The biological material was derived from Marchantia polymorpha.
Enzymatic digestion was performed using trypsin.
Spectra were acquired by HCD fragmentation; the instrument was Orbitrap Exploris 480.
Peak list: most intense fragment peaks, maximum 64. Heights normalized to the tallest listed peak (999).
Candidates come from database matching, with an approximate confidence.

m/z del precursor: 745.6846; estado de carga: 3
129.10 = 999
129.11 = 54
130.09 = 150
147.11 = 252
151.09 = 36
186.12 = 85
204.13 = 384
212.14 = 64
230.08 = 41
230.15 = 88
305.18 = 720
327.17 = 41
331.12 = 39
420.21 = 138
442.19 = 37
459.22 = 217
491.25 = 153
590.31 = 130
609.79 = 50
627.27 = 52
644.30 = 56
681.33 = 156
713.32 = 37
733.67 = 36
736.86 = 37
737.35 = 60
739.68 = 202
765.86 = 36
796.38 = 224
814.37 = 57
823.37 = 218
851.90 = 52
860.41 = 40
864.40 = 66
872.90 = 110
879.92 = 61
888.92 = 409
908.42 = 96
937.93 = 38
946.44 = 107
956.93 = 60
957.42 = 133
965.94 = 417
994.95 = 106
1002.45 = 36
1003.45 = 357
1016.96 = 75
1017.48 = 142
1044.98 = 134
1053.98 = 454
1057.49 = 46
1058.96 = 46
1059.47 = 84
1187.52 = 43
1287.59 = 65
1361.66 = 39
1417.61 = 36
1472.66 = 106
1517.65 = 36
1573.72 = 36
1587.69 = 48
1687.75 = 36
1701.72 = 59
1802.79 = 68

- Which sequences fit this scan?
  KTNDGQTETSRPQSDVADTGK
Certainty: confident, 99%

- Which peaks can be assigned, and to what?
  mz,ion
129.10,y1-H2O
130.09,y1-NH3
147.11,y1
186.12,y2-H2O
204.13,y2
212.14,b2-H2O
230.08,internal ND
230.15,b2
305.18,y3
327.17,b3-NH3
331.12,internal TND
420.21,y4
442.19,b4-NH3
459.22,b4
491.25,y5
590.31,y6
609.79,b11²⁺
627.27,b6-NH3
644.30,b6
681.33,y13²⁺
736.86,y14-H2O²⁺
737.35,y14-H2O²⁺+i
739.68,prec-H2O³⁺
765.86,b14²⁺
796.38,y15²⁺
814.37,b15-H2O²⁺
823.37,b15²⁺
851.90,y16-NH3²⁺
860.41,y16²⁺
864.40,b16-NH3²⁺
872.90,b16²⁺
879.92,y17-H2O²⁺
888.92,y17²⁺
908.42,b17²⁺
937.93,y18-NH3²⁺
946.44,y18²⁺
956.93,b18-H2O²⁺
957.42,b9-H2O
965.94,b18²⁺
994.95,y19-NH3²⁺
1003.45,y19²⁺
1017.48,y10
1044.98,b20²⁺
1053.98,y20²⁺
1361.66,y13